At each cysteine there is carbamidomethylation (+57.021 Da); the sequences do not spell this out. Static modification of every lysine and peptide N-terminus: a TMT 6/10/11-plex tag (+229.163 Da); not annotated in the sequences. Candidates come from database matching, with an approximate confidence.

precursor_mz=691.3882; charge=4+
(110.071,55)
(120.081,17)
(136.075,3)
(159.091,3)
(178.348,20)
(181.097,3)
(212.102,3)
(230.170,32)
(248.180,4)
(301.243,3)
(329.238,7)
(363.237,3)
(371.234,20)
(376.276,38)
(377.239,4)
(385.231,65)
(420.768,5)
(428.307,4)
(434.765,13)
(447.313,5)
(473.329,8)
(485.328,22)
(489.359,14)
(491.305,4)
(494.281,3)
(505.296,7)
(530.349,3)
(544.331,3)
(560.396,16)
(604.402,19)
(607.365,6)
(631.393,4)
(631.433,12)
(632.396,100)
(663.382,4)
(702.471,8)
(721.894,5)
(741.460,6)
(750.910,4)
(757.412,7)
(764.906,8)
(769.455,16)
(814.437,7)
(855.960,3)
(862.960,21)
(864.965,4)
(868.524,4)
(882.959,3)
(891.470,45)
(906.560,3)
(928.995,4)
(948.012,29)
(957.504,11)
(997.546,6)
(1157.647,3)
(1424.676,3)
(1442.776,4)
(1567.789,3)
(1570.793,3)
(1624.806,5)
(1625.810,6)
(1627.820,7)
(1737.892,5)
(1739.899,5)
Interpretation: VVGFHVLGPNAGEVTQGFAAALK + a sodium ion in place of a proton (+21.982 Da) (site open)
P(correct): 0.90
Measured neutral mass: 2761.524 Da
Ion assignments:
110.071,imm(H)
120.081,imm(F)
212.102,int PN
230.170,cleaved tag
301.243,a1
329.238,b1
376.276,y1
385.231,b5(2+)
428.307,b2
434.765,b6(2+)
485.328,b3
489.359,y2
491.305,b7(2+)
560.396,y3
604.402,a4
631.433,y4
632.396,b4
702.471,y5
721.894,y12(2+)
741.460,a5
757.412,y13(2+)
764.906,b13(2+)
769.455,b5
814.437,b14(2+)
855.960,b15-H2O(2+)
862.960,y15(2+)
864.965,b15(2+)
868.524,b6
882.959,y16-NH3(2+)
891.470,y16(2+)
906.560,y7
928.995,b16(2+)
948.012,y17(2+)
957.504,b17(2+)
997.546,y18(2+)
1442.776,y12

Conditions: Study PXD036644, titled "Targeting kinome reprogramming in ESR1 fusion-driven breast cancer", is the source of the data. Species listed for the study: Homo sapiens and Mus musculus. Conditions of this sample: material: patient-derived xenograft tumor; clinical group: ER-positive breast cancer; fraction: 05. Proteins were subjected to digestion with trypsin. MS/MS on LTQ Orbitrap, fragmentation by HCD.